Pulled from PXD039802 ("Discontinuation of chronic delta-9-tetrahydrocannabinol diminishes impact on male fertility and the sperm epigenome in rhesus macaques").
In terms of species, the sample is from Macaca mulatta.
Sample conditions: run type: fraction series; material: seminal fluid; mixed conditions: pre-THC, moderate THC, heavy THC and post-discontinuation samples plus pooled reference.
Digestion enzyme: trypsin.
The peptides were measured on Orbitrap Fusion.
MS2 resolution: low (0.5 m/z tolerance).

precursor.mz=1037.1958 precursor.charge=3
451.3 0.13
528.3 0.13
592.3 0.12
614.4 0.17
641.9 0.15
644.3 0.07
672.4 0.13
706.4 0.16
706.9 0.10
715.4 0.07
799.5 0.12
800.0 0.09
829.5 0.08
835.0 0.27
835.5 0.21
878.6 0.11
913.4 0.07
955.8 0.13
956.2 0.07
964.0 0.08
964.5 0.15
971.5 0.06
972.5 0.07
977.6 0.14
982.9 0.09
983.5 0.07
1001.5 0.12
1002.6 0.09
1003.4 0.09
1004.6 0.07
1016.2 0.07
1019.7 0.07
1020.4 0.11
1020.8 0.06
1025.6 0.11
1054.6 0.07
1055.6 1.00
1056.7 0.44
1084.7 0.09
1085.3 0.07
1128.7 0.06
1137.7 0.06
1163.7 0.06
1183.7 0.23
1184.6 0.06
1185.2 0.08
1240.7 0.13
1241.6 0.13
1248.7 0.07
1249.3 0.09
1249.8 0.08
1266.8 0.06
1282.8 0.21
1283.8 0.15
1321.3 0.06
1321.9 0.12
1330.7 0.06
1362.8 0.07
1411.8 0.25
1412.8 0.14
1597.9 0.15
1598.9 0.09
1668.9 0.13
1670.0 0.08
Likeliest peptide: [+304.2071]-GFYPSDIVVEWASNGQPENTYK[+304.2071]
Certainty: 99%
Mods: a TMTpro tag on the N-terminus and a TMTpro tag on K22 | Calculated monoisotopic mass: 3108.5690 Da | Precursor mass error: -1.1 ppm | Matched intensity: 61% | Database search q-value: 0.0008 | Neutral mass: 3108.566 Da | Stretches of unproven order: G1-Y3, P4-D6, G15-Q16, P17-E18
Peak annotations: 451.3 is y1+, 614.4 is y2+, 715.4 is y3+, 829.5 is y4+, 1055.6 is y6+, 528.3 is y6++, 1240.7 is y8+, 672.4 is b3+, 971.5 is b6+, 1084.7 is b7+, 1282.8 is b9+, 641.9 is b9++, 1411.8 is b10+, 1597.9 is b11+, 799.5 is b11++, 1668.9 is b12+, 835.0 is b12++, 878.6 is b13++, 1248.7 is b20++, 1004.6 is y15-H2O++, 1321.3 is b21-H2O++, 592.3 is y7++ or b8++, 964.5 is y14++ or b15++, 1183.7 is y7+ or b8+, 1056.7 is y6+ iso1, 1283.8 is b9+ iso1, 1412.8 is b10+ iso1, 1598.9 is b11+ iso1, 1670.0 is b12+ iso1